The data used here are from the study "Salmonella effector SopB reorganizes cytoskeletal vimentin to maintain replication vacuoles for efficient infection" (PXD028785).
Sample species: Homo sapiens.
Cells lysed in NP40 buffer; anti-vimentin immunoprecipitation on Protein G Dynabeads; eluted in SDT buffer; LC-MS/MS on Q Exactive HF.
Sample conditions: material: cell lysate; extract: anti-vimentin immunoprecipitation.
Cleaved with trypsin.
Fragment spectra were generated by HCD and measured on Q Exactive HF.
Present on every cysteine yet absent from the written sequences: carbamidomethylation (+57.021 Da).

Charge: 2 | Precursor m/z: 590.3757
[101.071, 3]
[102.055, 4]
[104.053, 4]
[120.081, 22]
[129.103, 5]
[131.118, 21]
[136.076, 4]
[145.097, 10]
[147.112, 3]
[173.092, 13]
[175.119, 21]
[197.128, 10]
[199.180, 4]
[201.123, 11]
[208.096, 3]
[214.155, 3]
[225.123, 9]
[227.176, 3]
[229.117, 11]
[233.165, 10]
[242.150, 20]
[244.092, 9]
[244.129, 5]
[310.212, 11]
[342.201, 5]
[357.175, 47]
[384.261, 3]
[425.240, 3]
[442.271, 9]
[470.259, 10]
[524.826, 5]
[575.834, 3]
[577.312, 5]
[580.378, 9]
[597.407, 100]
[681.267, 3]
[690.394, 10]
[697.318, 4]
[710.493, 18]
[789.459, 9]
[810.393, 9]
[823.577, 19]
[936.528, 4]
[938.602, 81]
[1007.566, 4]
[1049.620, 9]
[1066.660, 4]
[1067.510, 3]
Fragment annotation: 175.119 -> y1 +R | 597.407 -> y5 | 710.493 -> y6 +I | 823.577 -> y7 +L | 938.602 -> y8 +D | 1066.660 -> y9 +Q | 242.150 -> b2 +IQ | 357.175 -> b3 +D | 470.259 -> b4 +L | 384.261 -> y3-NH3 | 580.378 -> y5-NH3 | 524.826 -> y9-H2O++ | 225.123 -> b2-NH3 | 214.155 -> a2 | 197.128 -> PV internal | 199.180 -> LI-CO internal | 201.123 -> DL-CO internal | 227.176 -> LI internal | 229.117 -> DL internal | 244.092 -> QD internal | 310.212 -> IPV internal | 342.201 -> DLI internal | 101.071 -> Q immonium
Sequence: IQDLIPVLLR
Estimated confidence: confident
Other candidates: n/a
PTMs: none | Calculated monoisotopic mass: 1178.7387 Da | Mass error: -1.6 ppm | Cleavages seen: 6 of 9 | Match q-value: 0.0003 | Observed mass: 1178.737 Da | Order not fixed by the main ion series: P6-L9